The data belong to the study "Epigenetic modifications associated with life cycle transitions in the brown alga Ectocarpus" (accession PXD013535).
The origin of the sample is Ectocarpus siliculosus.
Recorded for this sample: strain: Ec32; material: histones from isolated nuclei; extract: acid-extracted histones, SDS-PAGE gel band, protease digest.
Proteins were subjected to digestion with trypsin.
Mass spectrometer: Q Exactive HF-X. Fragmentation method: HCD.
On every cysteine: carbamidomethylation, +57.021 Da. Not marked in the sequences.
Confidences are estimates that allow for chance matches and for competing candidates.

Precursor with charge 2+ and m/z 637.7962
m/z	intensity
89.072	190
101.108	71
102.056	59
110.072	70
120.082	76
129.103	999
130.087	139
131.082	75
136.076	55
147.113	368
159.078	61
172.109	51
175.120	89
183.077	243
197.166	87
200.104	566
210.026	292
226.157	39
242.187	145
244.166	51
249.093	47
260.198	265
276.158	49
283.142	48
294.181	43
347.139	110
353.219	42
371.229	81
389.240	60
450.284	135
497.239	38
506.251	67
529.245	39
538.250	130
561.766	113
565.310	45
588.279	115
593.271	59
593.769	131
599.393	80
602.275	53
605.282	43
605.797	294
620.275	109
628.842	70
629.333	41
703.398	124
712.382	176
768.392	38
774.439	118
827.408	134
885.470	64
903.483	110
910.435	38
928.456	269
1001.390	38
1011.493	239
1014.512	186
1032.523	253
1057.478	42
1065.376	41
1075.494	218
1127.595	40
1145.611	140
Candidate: AQM[+15.9949]TDFDRFK (0.99)
Chemical formula: C55H83N15O18S
Cleavages seen: 9 of 9
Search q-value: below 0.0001
Protein: Large ribosomal subunit protein eL14 domain-containing protein (Esi_0118_0023, D7FI71)
Observed mass: 1273.578 Da
Stretches of unproven order: none
Fragment ions:
m/z 147.113: y1
m/z 294.181: y2
m/z 450.284: y3
m/z 565.310: y4
m/z 712.382: y5
m/z 827.408: y6
m/z 928.456: y7
m/z 1075.494: y8
m/z 538.250: y8 2+
m/z 602.275: y9 2+
m/z 200.104: b2
m/z 347.139: b3
m/z 129.103: y1-H2O
m/z 130.087: y1-NH3
m/z 1011.493: y8-CH4SO
m/z 1057.478: y8-H2O
m/z 506.251: y8-CH4SO 2+
m/z 529.245: y8-H2O 2+
m/z 593.271: y9-H2O 2+
m/z 593.769: y9-NH3 2+
m/z 183.077: b2-NH3
m/z 283.142: b3-CH4SO
m/z 172.109: a2
m/z 605.797: precursor-CH4SO 2+
m/z 101.108: imm(K)
m/z 120.082: imm(F)
Likely also present: KLEEAGASVELK/2 at m/z 637.35, with b2 242.187, y2 260.198, b3 371.229, y3 389.240, y7 703.398, y8 774.439, b9 885.470, y9 903.483, b10 1014.512, y10 1032.523, b11 1127.595, y11 1145.611